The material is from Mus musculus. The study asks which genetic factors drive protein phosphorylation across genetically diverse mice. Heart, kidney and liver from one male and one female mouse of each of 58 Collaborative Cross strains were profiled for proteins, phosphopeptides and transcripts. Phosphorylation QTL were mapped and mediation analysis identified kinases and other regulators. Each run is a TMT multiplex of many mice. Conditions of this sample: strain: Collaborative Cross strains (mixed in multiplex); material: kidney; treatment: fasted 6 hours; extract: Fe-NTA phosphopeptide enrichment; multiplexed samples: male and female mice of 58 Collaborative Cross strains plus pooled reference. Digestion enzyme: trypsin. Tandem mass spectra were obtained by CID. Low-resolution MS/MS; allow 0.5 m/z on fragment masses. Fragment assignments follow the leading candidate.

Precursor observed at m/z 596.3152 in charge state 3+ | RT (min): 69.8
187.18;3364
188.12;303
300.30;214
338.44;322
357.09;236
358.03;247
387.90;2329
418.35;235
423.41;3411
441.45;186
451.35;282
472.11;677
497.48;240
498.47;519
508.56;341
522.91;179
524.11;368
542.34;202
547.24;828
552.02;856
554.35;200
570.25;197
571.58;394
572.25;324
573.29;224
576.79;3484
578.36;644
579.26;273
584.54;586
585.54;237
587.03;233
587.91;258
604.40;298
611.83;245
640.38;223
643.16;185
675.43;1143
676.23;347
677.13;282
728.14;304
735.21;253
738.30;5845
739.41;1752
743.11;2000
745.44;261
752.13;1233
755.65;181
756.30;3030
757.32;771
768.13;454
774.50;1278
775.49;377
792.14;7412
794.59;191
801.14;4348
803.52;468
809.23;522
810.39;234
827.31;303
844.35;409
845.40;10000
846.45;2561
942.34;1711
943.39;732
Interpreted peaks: y_2 187.18, y_3 300.30, y_9 942.34, b_3 604.40, b_4 675.43, b_5 774.50, b_5^2 387.90, b_13^2 801.14, b_13-98^2 752.13, b_13-18^2 792.14, b_6^2 or y_8^2 423.41, y_8 or b_6 845.40, b_5 13C 775.49, y_9 13C 943.39
Top candidate: [+304.2071]-EAVAVAPPPS[+79.9663]PSLPA
Confidence: fair, 65%
Alternatives: [+304.2071]-EAVAVAPPPSPS[+79.9663]LPA - speculative, 35%
These differ only in where the modification sits.
Protein match: Low-density lipoprotein receptor-related protein 2 (Lrp2, A2ARV4) | Residues: 4615-4629 | Observed mass: 1785.924 Da